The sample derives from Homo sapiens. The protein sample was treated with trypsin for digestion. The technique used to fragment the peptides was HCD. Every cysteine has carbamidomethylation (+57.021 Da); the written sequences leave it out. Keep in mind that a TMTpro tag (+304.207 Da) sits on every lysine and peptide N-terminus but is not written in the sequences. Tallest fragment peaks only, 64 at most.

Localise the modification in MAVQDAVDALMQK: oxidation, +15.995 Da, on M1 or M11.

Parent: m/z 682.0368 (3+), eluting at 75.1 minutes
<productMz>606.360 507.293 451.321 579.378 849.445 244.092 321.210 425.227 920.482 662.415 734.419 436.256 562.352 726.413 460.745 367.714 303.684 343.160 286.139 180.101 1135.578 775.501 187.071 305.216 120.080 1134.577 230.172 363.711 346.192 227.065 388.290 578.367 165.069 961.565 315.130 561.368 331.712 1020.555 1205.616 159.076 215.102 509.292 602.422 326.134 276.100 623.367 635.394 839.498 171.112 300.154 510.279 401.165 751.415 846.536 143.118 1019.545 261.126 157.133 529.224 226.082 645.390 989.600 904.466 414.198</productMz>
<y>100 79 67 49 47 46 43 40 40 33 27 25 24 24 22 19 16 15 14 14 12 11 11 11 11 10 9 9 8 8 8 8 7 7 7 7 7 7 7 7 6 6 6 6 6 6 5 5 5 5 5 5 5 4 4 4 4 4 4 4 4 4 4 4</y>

Site: M11. Peptide: MAVQDAVDALM(+15.99)QK. A fit to b2 at 507.293, b3 at 606.360 and b5 at 849.445 is obtained with M11 and not with M1.

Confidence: 0.99
Assignments: int. AV-CO 143.118, int. DA-CO 159.076, int. AV 171.112, int. DA 187.071, int. VD 215.102, int. QD 244.092, int. LM(+15.99) 261.126, int. M(+15.99)Q 276.100, int. DAV 286.139, int. DAL 300.154, tag ion 305.216, int. QDA 315.130, y3-CH4SO 2+ 331.712, int. VQD 343.160, y3 2+ 363.711, int. DAVD 401.165, int. AVQD 414.198, b1 436.256, y1 451.321, b2 507.293, y2-H2O 561.368, y2-NH3 562.352, a3 578.367, y2 579.378, b3 606.360, y3-CH4SO 662.415, y3 726.413, b4 734.419, y4-CH4SO 775.501, y4 839.498, y5-CH4SO 846.536, b5 849.445, b6 920.482, y6-CH4SO 961.565, b7 1019.545, b8 1134.577, b8 M+1 1135.578, b9 1205.616